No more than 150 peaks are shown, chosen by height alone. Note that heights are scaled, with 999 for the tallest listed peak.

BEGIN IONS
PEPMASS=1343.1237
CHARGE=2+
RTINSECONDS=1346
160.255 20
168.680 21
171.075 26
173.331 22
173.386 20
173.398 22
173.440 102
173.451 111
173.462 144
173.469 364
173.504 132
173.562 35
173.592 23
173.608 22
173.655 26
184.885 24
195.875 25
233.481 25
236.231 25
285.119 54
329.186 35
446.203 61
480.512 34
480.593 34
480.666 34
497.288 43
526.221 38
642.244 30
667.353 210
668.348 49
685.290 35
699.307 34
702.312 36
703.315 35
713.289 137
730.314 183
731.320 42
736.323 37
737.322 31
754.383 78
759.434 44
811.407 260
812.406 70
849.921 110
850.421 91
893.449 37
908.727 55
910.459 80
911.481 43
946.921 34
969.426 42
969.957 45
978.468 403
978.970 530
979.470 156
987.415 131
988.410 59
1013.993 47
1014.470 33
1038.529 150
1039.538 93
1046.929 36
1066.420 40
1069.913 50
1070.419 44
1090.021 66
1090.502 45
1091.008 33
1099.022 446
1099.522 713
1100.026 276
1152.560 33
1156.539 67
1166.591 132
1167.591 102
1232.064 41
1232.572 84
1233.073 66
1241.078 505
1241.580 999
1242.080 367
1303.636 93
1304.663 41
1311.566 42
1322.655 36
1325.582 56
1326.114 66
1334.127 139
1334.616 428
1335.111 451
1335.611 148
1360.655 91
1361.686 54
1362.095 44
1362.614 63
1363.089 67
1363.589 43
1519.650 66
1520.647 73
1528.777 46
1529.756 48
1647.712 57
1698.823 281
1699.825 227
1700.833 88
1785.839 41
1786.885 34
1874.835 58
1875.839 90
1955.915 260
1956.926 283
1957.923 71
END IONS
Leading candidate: GFP[Oxidation]GNP[Oxidation]GAP[Oxidation]GSP[Oxidation]GPAGHQGAVGSP[Oxidation]GPAGPR [favoured]
Observed mass: 2684.233 Da
Explained peaks:
171.08: int P[Oxidation]G
285.12: int P[Oxidation]GN
497.29: y5
526.22: int P[Oxidation]GNP[Oxidation]GA
642.24: b7-NH3
667.35: y7
713.29: b8-NH3
730.31: b8
731.32: b8 M+1
754.38: y8
811.41: y9
812.41: y9 M+1
849.92: y19++
850.42: y19++ M+1
893.45: y20++
910.46: y10
969.96: y22-NH3++
978.47: y22++
978.97: y22++ M+1
979.47: y22++ M+2
987.42: b11
988.41: b11 M+1
1013.99: y23++
1038.53: y12
1039.54: y12 M+1
1090.02: y25-H2O++
1090.50: y25-NH3++
1091.01: y25-NH3++ M+1
1099.02: y25++
1099.52: y25++ M+1
1100.03: y25++ M+2
1166.59: y13
1167.59: y13 M+1
1232.06: y28-H2O++
1232.57: y28-NH3++
1233.07: y28-NH3++ M+1
1241.08: y28++
1241.58: y28++ M+1
1242.08: y28++ M+2
1303.64: y14
1325.58: b15
1334.13: prec-H2O++
1334.62: prec-NH3++
1335.11: prec-NH3++ M+1
1335.61: prec-NH3++ M+2
1360.66: y15
1519.65: b17
1520.65: b17 M+1
1528.78: y17
1647.71: b18
1698.82: y19
1699.83: y19 M+1
1700.83: y19 M+2
1785.84: y20
1874.84: b21
1875.84: b21 M+1
1955.92: y22
1956.93: y22 M+1
1957.92: y22 M+2

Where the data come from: The sample originates from Sus scrofa. Sample details: material: small intestinal submucosa; treatment: decellularized (commercial). Proteolysis was carried out with trypsin. Mass spectrometer used: Orbitrap Fusion.